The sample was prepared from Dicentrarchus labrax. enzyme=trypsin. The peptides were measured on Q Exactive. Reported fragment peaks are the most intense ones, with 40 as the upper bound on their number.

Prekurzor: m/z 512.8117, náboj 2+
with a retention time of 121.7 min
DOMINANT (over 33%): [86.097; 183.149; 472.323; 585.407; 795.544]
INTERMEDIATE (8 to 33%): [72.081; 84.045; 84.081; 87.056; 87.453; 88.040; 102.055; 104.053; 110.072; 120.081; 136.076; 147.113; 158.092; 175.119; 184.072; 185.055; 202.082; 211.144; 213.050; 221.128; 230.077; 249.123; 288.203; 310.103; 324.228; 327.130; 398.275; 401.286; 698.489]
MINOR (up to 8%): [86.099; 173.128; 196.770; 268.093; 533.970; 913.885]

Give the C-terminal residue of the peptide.
Arginine, written R.

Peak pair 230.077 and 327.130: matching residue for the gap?
Spacing 97.053 -> proline (P), residue mass 97.053.

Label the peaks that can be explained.
175.119 y1 +R
288.203 y2 +L
401.286 y3 +L
472.323 y4 +A
585.407 y5 +L
698.489 y6 +L
795.544 y7 +P
398.275 y7 2+
230.077 b2 +ND
327.130 b3 +P
158.092 y1-NH3
213.050 b2-NH3
310.103 b3-NH3
87.056 a1
202.082 a2
183.149 internal-PL-CO
211.144 internal-PL
324.228 internal-PLL
86.097 imm(L/I)
88.040 imm(D)

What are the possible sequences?
  NDPLLALLR - secure, 99%